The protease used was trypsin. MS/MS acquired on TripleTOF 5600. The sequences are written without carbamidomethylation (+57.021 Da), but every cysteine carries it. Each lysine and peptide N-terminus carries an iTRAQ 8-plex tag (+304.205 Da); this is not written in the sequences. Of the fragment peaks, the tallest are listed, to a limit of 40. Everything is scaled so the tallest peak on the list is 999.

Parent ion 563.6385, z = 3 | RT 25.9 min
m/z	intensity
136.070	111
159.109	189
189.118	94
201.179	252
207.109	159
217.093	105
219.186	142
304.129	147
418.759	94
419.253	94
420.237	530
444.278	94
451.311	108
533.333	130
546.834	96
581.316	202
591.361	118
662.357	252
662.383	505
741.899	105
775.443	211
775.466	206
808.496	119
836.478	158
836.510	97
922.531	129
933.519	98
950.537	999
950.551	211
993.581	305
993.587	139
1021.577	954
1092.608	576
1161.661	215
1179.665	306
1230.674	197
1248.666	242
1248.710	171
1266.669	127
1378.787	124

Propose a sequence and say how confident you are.
RFVENAASSFSVA
Reliability: confident, 99%

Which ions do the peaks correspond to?
836.478 -> b4; 950.537 -> b5 +N; 1021.577 -> b6 +A; 1092.608 -> b7 +A; 1179.665 -> b8 +S; 1266.669 -> b9 +S; 591.361 -> b2-NH3; 933.519 -> b5-NH3; 581.316 -> b8-H2O²⁺; 1248.666 -> b9-H2O; 741.899 -> b11-H2O²⁺; 808.496 -> a4; 993.581 -> a6

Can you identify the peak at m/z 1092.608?
Ion b7 is the peak at m/z 1092.608: the first 7 residues (RFVENAA), charge 1+.

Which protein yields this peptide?
23 kDa subunit of oxygen evolving system of photosystem II (Ahy_A07g031437, A0A445C3W5), residues 247 to 259.

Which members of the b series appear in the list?
b4, b5, b6, b7, b8 and b9.

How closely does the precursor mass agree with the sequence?
The m/z calculates to 563.6352, so the error is +5.9 ppm.